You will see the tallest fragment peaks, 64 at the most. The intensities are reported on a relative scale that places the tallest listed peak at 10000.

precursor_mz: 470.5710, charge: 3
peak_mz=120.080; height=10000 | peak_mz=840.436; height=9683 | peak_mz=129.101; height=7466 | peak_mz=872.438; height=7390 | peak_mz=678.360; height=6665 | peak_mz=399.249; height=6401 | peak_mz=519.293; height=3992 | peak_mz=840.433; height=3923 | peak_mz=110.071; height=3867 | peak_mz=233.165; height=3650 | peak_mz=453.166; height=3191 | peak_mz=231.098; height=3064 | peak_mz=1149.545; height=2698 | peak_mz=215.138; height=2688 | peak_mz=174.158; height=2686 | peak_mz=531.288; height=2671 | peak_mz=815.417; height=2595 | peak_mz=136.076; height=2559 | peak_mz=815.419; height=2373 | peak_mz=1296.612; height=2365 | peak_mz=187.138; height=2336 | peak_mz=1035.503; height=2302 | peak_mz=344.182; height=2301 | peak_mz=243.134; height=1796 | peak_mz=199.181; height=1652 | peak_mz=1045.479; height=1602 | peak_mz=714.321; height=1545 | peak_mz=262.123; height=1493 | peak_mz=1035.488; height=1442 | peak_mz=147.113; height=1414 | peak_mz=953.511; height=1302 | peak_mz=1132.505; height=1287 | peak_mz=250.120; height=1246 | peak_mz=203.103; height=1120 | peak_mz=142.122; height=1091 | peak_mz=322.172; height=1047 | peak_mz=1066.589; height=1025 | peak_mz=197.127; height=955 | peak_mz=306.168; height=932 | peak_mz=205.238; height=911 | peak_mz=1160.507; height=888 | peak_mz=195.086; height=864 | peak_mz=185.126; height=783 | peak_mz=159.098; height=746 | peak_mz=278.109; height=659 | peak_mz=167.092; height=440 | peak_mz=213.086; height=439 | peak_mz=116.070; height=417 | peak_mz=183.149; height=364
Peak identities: {"120.080": "Imm-F", "872.438": "y7+", "678.360": "y5+", "110.071": "Imm-H", "233.165": "a2+", "1149.545": "y9+", "531.288": "y4+", "815.417": "y6+", "136.076": "Imm-Y", "1296.612": "y10+", "1035.503": "y8+"}
Likeliest peptide: LFNYGHFEVQR [99%]
Modified residues: none; Elemental formula: C66H92N18O17; Precursor error: +1.7 ppm; Bond coverage: 7 of 10; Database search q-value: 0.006

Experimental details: Proteins were subjected to digestion with trypsin.